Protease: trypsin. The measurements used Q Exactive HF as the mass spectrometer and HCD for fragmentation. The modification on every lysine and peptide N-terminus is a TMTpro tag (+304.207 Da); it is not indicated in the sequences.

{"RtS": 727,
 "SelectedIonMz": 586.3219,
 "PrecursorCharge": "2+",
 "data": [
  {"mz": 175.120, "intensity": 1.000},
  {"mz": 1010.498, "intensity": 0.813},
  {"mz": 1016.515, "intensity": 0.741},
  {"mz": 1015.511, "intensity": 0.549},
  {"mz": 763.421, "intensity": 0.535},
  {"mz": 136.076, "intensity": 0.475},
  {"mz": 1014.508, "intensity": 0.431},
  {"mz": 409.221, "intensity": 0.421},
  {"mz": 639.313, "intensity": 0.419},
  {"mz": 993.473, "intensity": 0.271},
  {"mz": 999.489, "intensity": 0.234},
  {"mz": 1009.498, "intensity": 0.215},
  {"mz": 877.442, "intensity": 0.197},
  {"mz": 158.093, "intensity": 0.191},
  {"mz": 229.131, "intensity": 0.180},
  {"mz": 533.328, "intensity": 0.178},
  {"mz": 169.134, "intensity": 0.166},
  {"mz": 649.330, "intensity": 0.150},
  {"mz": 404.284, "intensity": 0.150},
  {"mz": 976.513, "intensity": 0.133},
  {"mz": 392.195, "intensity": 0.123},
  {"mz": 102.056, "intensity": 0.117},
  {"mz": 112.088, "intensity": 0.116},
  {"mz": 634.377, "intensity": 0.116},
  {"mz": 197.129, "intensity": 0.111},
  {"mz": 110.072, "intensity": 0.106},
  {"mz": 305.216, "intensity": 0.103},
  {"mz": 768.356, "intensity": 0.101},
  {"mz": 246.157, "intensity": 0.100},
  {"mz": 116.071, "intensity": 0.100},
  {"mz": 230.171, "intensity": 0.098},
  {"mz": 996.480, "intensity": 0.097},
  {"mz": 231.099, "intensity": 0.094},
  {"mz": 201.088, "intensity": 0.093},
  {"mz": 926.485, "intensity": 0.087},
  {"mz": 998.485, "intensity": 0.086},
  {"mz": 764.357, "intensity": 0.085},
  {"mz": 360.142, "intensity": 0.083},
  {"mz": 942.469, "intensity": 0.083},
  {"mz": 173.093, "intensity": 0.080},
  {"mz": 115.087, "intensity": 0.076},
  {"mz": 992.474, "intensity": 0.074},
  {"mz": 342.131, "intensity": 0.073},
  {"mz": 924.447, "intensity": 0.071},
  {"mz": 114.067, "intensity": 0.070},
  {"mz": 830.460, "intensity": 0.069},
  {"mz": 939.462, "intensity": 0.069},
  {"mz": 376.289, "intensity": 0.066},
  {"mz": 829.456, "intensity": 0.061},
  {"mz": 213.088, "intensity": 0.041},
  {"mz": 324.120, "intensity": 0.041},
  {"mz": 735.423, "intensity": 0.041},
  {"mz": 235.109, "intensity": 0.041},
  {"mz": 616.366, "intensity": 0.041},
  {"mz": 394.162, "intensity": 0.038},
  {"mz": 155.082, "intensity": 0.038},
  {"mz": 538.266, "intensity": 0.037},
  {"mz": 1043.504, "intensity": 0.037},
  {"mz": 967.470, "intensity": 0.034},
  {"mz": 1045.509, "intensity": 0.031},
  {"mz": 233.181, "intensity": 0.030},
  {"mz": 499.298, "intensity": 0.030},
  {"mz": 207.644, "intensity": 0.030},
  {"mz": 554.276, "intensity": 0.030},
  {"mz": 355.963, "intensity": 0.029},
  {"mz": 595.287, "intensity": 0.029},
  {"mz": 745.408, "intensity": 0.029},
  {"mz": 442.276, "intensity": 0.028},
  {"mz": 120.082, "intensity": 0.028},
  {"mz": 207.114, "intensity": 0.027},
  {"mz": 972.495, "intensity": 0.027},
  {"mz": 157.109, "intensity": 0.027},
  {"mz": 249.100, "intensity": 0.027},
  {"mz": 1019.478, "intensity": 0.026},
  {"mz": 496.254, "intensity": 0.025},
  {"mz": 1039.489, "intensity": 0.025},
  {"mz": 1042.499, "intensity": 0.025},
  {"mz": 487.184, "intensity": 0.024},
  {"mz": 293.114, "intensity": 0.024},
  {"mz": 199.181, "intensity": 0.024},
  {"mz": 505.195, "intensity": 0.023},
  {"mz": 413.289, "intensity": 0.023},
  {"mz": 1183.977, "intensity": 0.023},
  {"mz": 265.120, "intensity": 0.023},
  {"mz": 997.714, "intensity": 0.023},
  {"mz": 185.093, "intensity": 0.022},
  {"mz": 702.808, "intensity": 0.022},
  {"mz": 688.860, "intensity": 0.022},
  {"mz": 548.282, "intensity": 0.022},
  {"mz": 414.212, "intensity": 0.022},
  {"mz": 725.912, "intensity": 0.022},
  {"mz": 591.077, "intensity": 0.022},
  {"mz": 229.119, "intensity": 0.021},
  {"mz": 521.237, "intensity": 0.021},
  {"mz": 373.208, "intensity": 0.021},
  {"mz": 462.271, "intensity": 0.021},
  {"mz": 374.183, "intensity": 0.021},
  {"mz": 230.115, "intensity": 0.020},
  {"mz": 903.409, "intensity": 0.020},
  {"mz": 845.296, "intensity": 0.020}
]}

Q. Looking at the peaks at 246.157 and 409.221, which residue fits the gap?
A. Subtraction gives 163.064, which matches the residue mass of tyrosine (Y) (163.063).

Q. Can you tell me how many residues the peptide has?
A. Length: 7 residues.

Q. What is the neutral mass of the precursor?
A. 1170.629 Da, from (m/z − 1.00728) × 2.

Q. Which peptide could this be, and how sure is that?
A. {"VETEYAR": "99%"}

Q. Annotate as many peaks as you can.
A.
102.056 → immonium E
112.088 → immonium R-17
136.076 → immonium Y
157.109 → y1-18
158.093 → y1-17
175.120 → y1
229.131 → y2-17
246.157 → y2
305.216 → whole tag
342.131 → internal ETE-18
360.142 → internal ETE
376.289 → a1
392.195 → y3-17
394.162 → internal TEY
404.284 → b1
409.221 → y3
521.237 → y4-17
533.328 → b2
538.266 → y4
616.366 → b3-18
634.377 → b3
639.313 → y5
735.423 → a4
745.408 → b4-18
763.421 → b4
768.356 → y6
926.485 → b5

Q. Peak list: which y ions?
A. y1, y2, y3, y4, y5 and y6.

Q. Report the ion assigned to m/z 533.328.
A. The ion at m/z 533.328 is b2, corresponding to the first 2 residues (VE), charge 1+.

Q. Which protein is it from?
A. Transcriptional enhancer factor TEF-5 (Tead3, P70210), residues 350 to 356; number of other genes with the same peptide: 3.